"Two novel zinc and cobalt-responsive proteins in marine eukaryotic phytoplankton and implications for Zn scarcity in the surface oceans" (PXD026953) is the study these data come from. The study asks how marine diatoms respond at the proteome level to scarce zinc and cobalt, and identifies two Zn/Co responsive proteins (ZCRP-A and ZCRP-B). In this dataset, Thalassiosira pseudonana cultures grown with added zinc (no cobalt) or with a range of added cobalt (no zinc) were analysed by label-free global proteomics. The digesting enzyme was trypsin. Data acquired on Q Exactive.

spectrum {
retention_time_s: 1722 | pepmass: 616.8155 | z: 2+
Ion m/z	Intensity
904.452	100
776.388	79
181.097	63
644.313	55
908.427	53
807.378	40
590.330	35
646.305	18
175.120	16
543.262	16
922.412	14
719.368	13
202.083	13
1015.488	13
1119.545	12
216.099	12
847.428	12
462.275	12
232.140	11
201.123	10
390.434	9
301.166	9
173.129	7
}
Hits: {"LSQGAGEQSLSR": 0.99}
Mods: none | Share of listed intensity explained: 52% | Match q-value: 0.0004
Identified fragments: 904.452 y9; 776.388 y7; 590.330 y5; 175.120 y1; 719.368 y6; 1015.488 y10-NH3; 1119.545 y11; 216.099 internal SQ; 847.428 y8; 462.275 y4; 201.123 b2; 173.129 a2